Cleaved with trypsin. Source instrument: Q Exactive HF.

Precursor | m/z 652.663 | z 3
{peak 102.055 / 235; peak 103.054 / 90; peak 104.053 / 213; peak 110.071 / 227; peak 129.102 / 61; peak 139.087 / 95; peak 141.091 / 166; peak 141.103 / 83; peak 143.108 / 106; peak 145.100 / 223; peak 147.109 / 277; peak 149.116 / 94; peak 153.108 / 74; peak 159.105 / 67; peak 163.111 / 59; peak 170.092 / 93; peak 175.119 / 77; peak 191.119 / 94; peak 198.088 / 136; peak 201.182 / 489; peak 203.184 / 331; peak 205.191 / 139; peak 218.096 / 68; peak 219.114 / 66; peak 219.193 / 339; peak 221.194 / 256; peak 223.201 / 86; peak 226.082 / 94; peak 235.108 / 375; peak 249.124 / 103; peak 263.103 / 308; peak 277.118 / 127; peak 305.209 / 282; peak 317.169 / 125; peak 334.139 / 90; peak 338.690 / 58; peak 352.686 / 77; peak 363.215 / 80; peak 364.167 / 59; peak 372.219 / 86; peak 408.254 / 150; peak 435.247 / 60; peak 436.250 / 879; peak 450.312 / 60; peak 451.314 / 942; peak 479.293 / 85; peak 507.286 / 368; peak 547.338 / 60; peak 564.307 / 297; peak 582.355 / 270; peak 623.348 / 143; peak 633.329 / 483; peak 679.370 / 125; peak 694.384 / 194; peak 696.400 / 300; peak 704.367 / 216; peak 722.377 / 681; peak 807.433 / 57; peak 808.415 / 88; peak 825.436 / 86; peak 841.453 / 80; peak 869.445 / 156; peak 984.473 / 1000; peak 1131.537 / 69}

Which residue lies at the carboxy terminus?
Residue: lysine (K).

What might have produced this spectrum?
[iTRAQ8plex]-MAGSAFDFENMK[iTRAQ8plex], firm, 99%

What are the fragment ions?
451.314,y1
582.355,y2
696.400,y3
825.436,y4
436.250,b1
507.286,b2
564.307,b3
722.377,b5
869.445,b6
984.473,b7
1131.537,b8
679.370,y3-NH3
807.433,y4-H2O
808.415,y4-NH3
633.329,b4-H2O
704.367,b5-H2O
408.254,a1
479.293,a2
694.384,a5
841.453,a6
235.108,internal-FD-CO
249.124,internal-FE-CO
263.103,internal-FD
277.118,internal-FE
334.139,internal-AFD
102.055,imm E
104.053,imm M
305.209,intact tag

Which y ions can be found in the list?
y1, y2, y3 and y4.